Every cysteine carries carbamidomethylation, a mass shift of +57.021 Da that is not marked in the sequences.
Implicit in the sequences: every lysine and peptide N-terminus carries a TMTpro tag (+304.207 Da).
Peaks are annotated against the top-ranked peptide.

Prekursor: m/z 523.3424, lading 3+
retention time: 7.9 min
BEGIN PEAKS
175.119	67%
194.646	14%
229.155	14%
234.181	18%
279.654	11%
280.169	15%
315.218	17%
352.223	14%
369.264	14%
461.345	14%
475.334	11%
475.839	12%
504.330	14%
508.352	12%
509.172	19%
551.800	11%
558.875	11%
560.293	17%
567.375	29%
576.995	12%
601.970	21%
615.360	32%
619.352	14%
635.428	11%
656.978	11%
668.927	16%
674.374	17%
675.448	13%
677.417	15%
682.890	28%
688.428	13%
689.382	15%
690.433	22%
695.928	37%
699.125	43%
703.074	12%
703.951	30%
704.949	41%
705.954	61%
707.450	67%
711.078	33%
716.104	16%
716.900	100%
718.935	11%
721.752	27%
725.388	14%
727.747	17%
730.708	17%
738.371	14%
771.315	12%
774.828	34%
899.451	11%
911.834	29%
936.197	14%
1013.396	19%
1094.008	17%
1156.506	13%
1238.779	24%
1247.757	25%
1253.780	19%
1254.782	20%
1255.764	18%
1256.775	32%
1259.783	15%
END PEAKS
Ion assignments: [(175.119, "y1"), (567.375, "b5²⁺"), (369.264, "b1²⁺"), (619.352, "y5"), (475.839, "b3²⁺ M+1"), (558.875, "b5-NH3²⁺"), (475.334, "b3²⁺")]
Proposed peptide: KVIPSLFR
Estimated confidence: very likely
PTMs: only the fixed ones; Formula: C62[13C]14H128N14[15N]4O16; Calculated mass: 1567.0107 Da; Backbone bonds with an ion: 4 of 7; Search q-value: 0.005; Species: Homo sapiens; Neutral mass: 1567.005 Da; Residues the ladder does not order: V2-I3, P4-S5, L6-F7

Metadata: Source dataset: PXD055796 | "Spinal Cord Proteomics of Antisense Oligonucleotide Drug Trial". The sample originates from Homo sapiens. The sample: run type: fraction series; material: spinal cord tissue; extract: high-pH reversed-phase peptide fraction; fraction: 54. The protease used was trypsin. Fragmentation was carried out by HCD, with Orbitrap Astral as the instrument.